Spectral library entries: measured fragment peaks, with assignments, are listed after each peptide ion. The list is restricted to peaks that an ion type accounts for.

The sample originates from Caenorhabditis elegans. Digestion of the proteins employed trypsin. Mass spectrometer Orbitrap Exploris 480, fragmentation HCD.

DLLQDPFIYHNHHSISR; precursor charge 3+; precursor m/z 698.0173
120.081 5 immonium F
175.119 12 y1
201.122 63 a2
229.117 56 b2
242.150 10 internal-LQ
245.128 9 y2-NH3
342.202 10 b3
357.177 8 internal-LQD
358.208 5 y3-NH3
462.268 8 y4
494.252 5 y8++
575.783 7 y9++
576.284 7 y9++ iso1
599.324 8 y5
632.332 7 y10++
705.846 6 y11++
736.381 13 y6
745.867 9 y12-NH3++
754.376 100 y12++
811.893 30 y13++
850.433 11 y7
866.929 7 y14-H2O++
867.404 35 y14-NH3++
875.934 16 y14++
932.476 8 y15++
932.979 16 y15++ iso1
987.496 15 y8
1150.559 11 y9
Confidence: 0.99

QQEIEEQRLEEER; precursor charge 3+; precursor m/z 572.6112
175.118 11 y1
239.112 6 b2-H2O
240.096 25 b2-NH3
257.124 3 b2
304.160 17 y2
368.153 2 b3-H2O
369.138 16 b3-NH3
416.216 2 y6++
433.200 3 y3
471.738 3 y7-NH3++
480.248 22 y7++
535.761 3 y8-H2O++
544.766 23 y8++
562.247 5 y4
566.605 100 prec-H2O+++
600.281 8 y9-H2O++
609.287 62 y9++
633.303 3 b10-H2O++
665.830 31 y10++
675.334 4 y5
697.828 3 b11-H2O++
721.343 14 y11-H2O++
730.351 43 y11++
762.355 3 b12-H2O++
785.372 3 y12-H2O++
785.872 10 y12-NH3++
794.382 6 y12++
Confidence: 0.99

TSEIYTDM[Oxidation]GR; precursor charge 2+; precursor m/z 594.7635
136.075 52 immonium Y
161.091 36 a2
171.075 31 b2-H2O
175.118 32 y1
189.086 41 b2
300.118 65 b3-H2O
318.128 43 b3
379.173 13 y3
494.203 14 y4
531.253 21 y5-CH4SO
694.312 65 y6-CH4SO
758.308 100 y6
871.389 39 y7
Confidence: 0.99

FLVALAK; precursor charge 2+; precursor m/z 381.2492
120.080 100 immonium F
129.102 7 y1-H2O
130.086 6 y1-NH3
147.112 12 y1
218.149 22 y2
233.163 50 a2
261.160 12 b2
284.195 19 internal-LVA
331.233 15 y3
355.233 6 internal-VALA
402.269 11 y4
501.336 41 y5
614.420 16 y6
Confidence: 0.99

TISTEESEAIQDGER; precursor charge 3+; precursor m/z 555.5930
161.091 6 internal-ST-CO
171.076 12 internal-ST-H2O
173.128 8 internal-IS-CO
175.118 22 y1
187.143 92 a2
189.086 11 internal-ST
199.071 12 internal-ES-H2O
201.086 7 internal-EA
201.122 9 internal-IS
215.138 25 b2
217.081 8 internal-ES
293.632 7 y5-H2O++
302.635 6 y5++
361.181 42 y3
447.171 9 internal-STEE
476.207 40 y4
514.245 7 b5-H2O
586.255 10 y5-H2O
587.240 24 y5-NH3
604.266 100 y5
699.337 9 y6-H2O
717.349 39 y6
730.324 7 b7-H2O
788.385 36 y7
859.364 10 b8-H2O
917.432 7 y8
1133.499 6 y10
Confidence: 0.99